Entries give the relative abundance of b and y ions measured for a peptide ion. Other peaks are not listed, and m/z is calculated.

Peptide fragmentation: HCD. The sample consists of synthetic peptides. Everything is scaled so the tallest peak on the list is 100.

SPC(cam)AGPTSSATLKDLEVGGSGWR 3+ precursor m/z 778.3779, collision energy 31
175.119	23	y1
185.092	22	b2
345.123	35	b3
416.160	22	b4
473.181	12	b5
505.252	5	y4
562.273	8	y5
602.309	16	y11++
619.295	60	y6
687.322	10	b14++
709.375	8	y13++
718.363	47	y7
788.410	12	y15++
808.385	8	b16++
831.926	13	y16++
847.406	35	y8
882.450	9	y17++
930.976	54	y18++
959.487	91	y19++
960.490	70	y9
995.005	44	y20++
1075.021	33	y21++
1075.517	100	y10
1203.612	22	y11
1316.696	11	y12
1417.743	12	y13

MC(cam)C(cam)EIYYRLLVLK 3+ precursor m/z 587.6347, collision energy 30
147.113	28	y1
260.197	26	y2
292.078	27	b2
359.265	7	y3
452.109	3	b3
452.803	3	y7++
472.349	1	y4
534.334	9	y8++
581.152	2	b4
585.433	2	y5
588.735	4	b8++
590.876	14	y9++
645.277	7	b9++
655.398	18	y10++
735.413	100	y11++
741.535	2	y6
807.896	1	b12++
815.428	91	y12++
904.598	6	y7
1067.661	10	y8
1180.745	6	y9
1309.788	3	y10
1501.700	2	b11

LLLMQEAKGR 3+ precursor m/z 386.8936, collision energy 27
175.119	4	y1
216.140	2	y4++
227.175	29	b2
232.140	8	y2
280.661	1	y5++
340.259	1	b3
344.690	20	y6++
360.235	6	y3
410.211	64	y7++
431.272	16	y4
466.753	100	y8++
523.295	30	y9++
560.315	32	y5
688.374	51	y6
819.414	21	y7
932.498	1	y8

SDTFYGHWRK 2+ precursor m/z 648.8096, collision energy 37
147.113	41	y1
203.066	50	b2
303.214	14	y2
304.114	52	b3
342.190	10	y5++
423.722	12	y6++
489.293	37	y3
497.256	12	y7++
547.780	9	y8++
626.352	25	y4
683.374	94	y5
846.437	100	y6
993.505	35	y7
1094.553	13	y8

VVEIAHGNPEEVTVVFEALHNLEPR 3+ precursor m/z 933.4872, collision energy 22
175.119	10	y1
199.144	7	b2
272.172	100	y2
328.187	17	b3
401.214	17	y3
441.271	11	b4
512.308	17	b5
628.341	25	y5
649.367	38	b6
706.388	11	b7
765.400	37	y6
787.415	30	b15++
820.431	31	b8
878.484	11	y7
949.521	14	y8
960.989	17	b18++
990.015	14	y17++
1075.547	55	y19++
1078.564	13	y9
1086.060	11	b20++
1143.082	19	b21++
1144.077	61	y20++
1179.595	26	y21++
1199.624	13	b22++
1225.632	18	y10
1264.145	82	b23++
1324.701	9	y11

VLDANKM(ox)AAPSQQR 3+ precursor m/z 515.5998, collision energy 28
175.119	1	y1
213.160	16	b2
303.178	1	y2
308.164	21	y5++
328.187	4	b3
343.683	2	y6++
394.702	5	b7++
399.224	1	b4
430.221	12	b8++
465.739	3	b9++
513.267	2	b5
516.766	3	y9++
518.268	6	y4
573.788	3	y10++
609.306	7	y11++
615.321	100	y5
641.362	4	b6
666.820	56	y12++
686.358	5	y6
723.362	17	y13++
757.395	6	y7
788.397	2	b7
859.434	8	b8
904.431	4	y8
930.471	4	b9

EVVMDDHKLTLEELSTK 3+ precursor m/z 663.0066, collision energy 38
147.113	74	y1
229.118	94	b2
248.160	84	y2
328.187	7	b3
335.193	100	y3
448.277	51	y4
577.319	50	y5
649.869	28	y11++
706.362	58	y6
707.383	11	y12++
764.896	15	y13++
819.446	37	y7
830.417	36	y14++
879.951	35	y15++
920.494	75	y8
1033.578	99	y9
1161.672	33	y10

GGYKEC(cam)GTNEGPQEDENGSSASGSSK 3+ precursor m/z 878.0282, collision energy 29
136.074	13	immonium Y
234.145	10	y2
321.177	16	y3
378.198	28	y4
465.230	49	y5
535.251	19	b5
536.267	18	y6
577.233	12	b11++
623.299	31	y7
625.759	15	b12++
689.788	13	b13++
695.282	30	b6
710.332	21	y8
740.313	100	y15++
752.303	10	b7
754.310	20	b14++
767.353	67	y9
768.824	39	y16++
811.823	13	b15++
853.351	23	b8
876.344	14	b16++
881.396	66	y10
967.394	34	b9
1010.439	38	y11
1096.436	42	b10
1125.465	68	y12
1153.458	54	b11
1254.508	47	y13
1536.641	13	y16

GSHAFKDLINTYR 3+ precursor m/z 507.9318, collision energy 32
145.061	2	b2
175.119	8	y1
220.119	2	y3++
277.140	1	y4++
282.120	14	b3
314.664	1	b6++
333.682	1	y5++
338.182	6	y2
353.157	14	b4
372.177	10	b7++
428.719	15	b8++
439.230	21	y3
485.261	3	b9++
500.225	9	b5
511.785	7	y8++
542.283	1	b10++
553.273	100	y4
585.319	5	y9++
620.838	10	y10++
628.320	4	b6
666.357	34	y5
689.367	3	y11++
743.347	11	b7
779.441	11	y6
856.431	11	b8
894.468	15	y7
969.515	1	b9
1022.563	3	y8
1169.631	1	y9

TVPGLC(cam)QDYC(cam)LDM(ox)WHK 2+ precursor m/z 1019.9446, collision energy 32
147.113	4	y1
201.123	9	b2
284.172	28	y2
470.251	9	y3
617.286	17	y4
786.307	9	y11++
845.397	7	y6
871.360	6	y13++
919.887	100	y14++
1005.428	16	y7
1168.491	21	y8
1571.608	8	y11
1838.766	7	y14

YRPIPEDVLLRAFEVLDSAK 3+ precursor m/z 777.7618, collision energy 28
147.113	33	y1
218.150	18	y2
305.182	42	y3
320.172	20	b2
730.927	100	y13++
850.462	29	b14++
852.962	32	y15++
871.431	61	b7
899.996	26	b15++
970.499	17	b8
1006.557	74	y18++
1014.052	95	b17++
1057.568	31	b18++
1093.086	50	b19++

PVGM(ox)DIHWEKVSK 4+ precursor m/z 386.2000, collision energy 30
147.113	63	y1
167.110	3	y3++
197.128	49	b2
234.145	100	y2
254.150	25	b3
305.168	18	y7+++
333.213	45	y3
342.863	38	y8+++
383.681	5	b7++
388.719	6	y6++
401.185	6	b4
457.248	100	y7++
461.308	17	y4
513.790	24	y8++
516.212	45	b5
571.304	46	y9++
590.351	20	y5
673.332	52	y11++
776.430	42	y6
913.489	19	y7
1141.600	5	y9